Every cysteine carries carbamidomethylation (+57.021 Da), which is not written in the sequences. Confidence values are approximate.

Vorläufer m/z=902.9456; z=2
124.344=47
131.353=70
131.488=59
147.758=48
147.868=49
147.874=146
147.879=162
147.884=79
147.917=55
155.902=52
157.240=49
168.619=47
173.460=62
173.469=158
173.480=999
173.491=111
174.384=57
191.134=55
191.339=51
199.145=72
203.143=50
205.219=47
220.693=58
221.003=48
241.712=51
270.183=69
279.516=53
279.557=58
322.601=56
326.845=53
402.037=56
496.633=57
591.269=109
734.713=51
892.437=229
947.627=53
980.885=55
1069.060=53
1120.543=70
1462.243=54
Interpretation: VVAATNEDLSTLCAQGR (90%)
Calculated mass: 1803.8785 Da; Error: -1.0 ppm; Share of listed intensity explained: 15%; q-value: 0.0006; Protein: Sigma-54 dependent transcriptional regulator (DVU_0619, Q72EF9); Location: 288-304; Protein's organism: Nitratidesulfovibrio vulgaris; Observed mass: 1803.877 Da
Fragment matches: 892.437 = y8 | 591.269 = y5 | 199.145 = b2 | 1120.543 = y10 | 270.183 = b3

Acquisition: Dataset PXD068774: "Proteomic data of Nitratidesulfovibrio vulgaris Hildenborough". The sample derives from Nitratidesulfovibrio vulgaris str. Hildenborough. Sample conditions: strain: Hildenborough DSM 644; material: whole cell pellet; treatment: no sulfamethoxazole; dose: 0 µM; medium: hydrogen, acetate, sulfate; time: day 31, late stationary phase; extract: tryptic digest of crude extract. Digest: trypsin. Peptides were fragmented with HCD and the spectra were recorded on Orbitrap Fusion.